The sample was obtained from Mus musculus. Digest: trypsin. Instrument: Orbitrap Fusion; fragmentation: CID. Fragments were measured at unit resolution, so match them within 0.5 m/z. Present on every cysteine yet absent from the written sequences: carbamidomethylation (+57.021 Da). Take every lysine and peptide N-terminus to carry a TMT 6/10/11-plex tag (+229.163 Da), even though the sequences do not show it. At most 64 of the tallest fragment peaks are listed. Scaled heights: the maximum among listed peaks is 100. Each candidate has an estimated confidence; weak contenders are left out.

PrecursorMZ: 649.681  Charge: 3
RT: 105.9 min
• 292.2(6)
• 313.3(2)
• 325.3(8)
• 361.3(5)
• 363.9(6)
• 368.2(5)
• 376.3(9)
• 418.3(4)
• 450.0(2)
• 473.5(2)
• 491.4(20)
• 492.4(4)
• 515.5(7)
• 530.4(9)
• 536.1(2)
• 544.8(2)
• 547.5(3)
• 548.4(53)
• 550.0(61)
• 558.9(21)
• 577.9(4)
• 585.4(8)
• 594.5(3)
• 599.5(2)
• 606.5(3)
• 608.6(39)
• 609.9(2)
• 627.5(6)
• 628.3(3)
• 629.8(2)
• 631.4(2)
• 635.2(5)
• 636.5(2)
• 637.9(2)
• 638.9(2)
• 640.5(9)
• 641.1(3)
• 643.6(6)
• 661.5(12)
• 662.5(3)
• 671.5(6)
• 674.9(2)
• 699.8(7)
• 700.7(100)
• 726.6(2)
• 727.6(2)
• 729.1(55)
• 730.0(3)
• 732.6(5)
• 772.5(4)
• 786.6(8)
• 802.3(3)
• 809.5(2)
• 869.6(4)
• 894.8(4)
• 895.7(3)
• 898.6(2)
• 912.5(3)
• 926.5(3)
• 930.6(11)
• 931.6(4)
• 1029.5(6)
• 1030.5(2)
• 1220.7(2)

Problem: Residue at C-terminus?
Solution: Lysine, symbol K.

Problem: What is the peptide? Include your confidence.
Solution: MGPPSQAMWALGDK
Match confidence: 0.99

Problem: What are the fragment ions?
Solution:
376.3,y1
491.4,y2
548.4,y3
661.5,y4
732.6,y5
361.3,b1
418.3,b2
898.6,b7
1029.5,b8
608.6,b9++
700.7,b11++
729.1,b12++
786.6,b13++
530.4,y3-H2O
594.5,b4-H2O
671.5,a5
492.4,y2 isotope
662.5,y4 isotope
1030.5,b8 isotope